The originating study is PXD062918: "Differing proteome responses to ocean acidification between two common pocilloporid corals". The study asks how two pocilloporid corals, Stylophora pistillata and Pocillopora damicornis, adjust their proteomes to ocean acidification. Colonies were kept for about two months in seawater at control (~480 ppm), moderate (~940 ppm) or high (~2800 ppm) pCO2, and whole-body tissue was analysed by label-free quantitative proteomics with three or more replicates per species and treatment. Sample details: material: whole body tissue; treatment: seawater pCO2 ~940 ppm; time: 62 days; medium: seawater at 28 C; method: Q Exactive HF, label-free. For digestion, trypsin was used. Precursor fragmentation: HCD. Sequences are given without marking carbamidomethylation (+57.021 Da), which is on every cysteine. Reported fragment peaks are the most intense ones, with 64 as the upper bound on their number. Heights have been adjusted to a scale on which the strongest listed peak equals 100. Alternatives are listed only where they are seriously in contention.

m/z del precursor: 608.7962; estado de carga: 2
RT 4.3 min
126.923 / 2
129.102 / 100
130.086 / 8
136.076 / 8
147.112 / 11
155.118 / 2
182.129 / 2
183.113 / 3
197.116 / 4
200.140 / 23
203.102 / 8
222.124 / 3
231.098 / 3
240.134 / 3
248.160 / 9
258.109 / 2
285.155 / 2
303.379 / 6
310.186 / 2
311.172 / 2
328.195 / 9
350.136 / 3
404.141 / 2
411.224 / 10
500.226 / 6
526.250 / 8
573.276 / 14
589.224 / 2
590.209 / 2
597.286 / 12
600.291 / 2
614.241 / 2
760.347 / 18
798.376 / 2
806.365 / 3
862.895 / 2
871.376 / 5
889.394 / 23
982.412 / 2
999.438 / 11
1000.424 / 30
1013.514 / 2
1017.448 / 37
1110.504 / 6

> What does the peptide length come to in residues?
Peptide length = 10 residues.

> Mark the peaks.
- 147.112: y1
- 248.160: y2
- 411.224: y3
- 526.250: y4
- 597.286: y5
- 760.347: y6
- 889.394: y7
- 1017.448: y8
- 573.276: y9^2
- 200.140: b2
- 328.195: b3
- 806.365: b7
- 129.102: y1-18
- 130.086: y1-17
- 871.376: y7-18
- 999.438: y8-18
- 1000.424: y8-17
- 500.226: y8-18^2
- 182.129: b2-18
- 183.113: b2-17
- 310.186: b3-18
- 311.172: b3-17
- 258.109: int. QE
- 350.136: int. YAD
- 136.076: imm(Y)

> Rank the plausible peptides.
AKQEYADYTK, 0.99